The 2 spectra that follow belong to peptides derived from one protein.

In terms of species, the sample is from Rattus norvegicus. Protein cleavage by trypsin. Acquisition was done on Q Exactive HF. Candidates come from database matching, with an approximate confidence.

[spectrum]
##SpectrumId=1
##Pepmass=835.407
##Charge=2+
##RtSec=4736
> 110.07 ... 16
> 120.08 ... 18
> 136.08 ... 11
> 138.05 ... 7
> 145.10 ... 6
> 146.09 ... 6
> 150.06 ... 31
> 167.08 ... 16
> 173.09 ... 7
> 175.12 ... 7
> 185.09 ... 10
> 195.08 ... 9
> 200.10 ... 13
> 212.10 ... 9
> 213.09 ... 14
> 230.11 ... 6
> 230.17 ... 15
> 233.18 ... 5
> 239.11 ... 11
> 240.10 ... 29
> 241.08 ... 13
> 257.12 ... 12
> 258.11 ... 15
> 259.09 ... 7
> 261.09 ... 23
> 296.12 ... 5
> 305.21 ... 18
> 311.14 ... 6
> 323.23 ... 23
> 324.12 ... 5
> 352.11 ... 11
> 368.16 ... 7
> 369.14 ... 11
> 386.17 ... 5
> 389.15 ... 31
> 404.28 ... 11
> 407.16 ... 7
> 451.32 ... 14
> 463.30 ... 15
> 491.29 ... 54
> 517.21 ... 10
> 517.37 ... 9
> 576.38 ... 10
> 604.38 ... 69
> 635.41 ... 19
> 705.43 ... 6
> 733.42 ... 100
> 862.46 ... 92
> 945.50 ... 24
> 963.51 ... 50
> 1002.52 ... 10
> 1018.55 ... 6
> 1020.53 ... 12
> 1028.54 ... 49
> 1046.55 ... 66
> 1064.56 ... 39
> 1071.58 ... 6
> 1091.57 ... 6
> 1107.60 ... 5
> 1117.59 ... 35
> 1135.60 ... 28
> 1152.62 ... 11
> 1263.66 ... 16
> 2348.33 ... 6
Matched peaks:
150.06 y1 +M
407.16 y3 +QE
491.29 b1 +(+304.21)-W
604.38 b2 +I
733.42 b3 +E
862.46 b4 +E
963.51 b5 +T
1064.56 b6 +T
1135.60 b7 +A
1263.66 b8 +Q
261.09 y2-H2O
389.15 y3-H2O
517.21 y4-H2O
945.50 b5-H2O
1046.55 b6-H2O
1117.59 b7-H2O
463.30 a1
576.38 a2
705.43 a3
1107.60 a7
145.10 internal TA-CO
173.09 internal TA
200.10 internal AQ
230.11 internal QE-CO
240.10 internal QE-H2O
241.08 internal EE-H2O
257.12 internal QQ
258.11 internal QE
259.09 internal EE
368.16 internal QQE-H2O
386.17 internal QQE
305.21 tag ion
Candidate sequences:
  (+304.21)-WIEETTAQQEM - 0.99

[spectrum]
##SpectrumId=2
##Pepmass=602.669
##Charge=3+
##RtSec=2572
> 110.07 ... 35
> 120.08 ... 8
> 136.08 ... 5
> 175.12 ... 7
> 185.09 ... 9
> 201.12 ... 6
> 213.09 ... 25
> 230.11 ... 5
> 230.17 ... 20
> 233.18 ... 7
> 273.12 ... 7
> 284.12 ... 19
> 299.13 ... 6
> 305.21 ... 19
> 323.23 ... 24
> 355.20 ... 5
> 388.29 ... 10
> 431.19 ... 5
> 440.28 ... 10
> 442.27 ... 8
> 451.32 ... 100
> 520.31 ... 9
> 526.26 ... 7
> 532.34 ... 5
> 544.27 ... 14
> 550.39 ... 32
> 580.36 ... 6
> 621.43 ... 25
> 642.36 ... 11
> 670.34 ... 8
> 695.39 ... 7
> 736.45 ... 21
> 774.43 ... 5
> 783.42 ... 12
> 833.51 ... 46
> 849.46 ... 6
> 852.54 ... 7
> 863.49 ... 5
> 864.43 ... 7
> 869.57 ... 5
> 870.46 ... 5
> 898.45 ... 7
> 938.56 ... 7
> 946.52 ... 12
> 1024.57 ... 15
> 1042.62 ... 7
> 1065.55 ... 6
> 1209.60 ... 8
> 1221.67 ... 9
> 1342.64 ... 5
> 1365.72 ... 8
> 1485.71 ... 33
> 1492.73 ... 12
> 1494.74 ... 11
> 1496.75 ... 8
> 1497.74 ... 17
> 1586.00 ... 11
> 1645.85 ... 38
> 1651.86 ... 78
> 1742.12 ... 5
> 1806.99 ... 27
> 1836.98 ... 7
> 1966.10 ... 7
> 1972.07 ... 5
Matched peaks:
451.32 y1 +K(+304.21)
550.39 y2 +V
621.43 y3 +A
736.45 y4 +D
833.51 y5 +P
201.12 b2 +LS
544.27 b6
526.26 b6-H2O
273.12 internal SGQ
284.12 internal PDA
305.21 tag ion
Candidate sequences:
  LSGQSAISTQPDAVK(+304.21) - 0.99

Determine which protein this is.
Microtubule-actin cross-linking factor 1 (Macf1, D3ZHV2).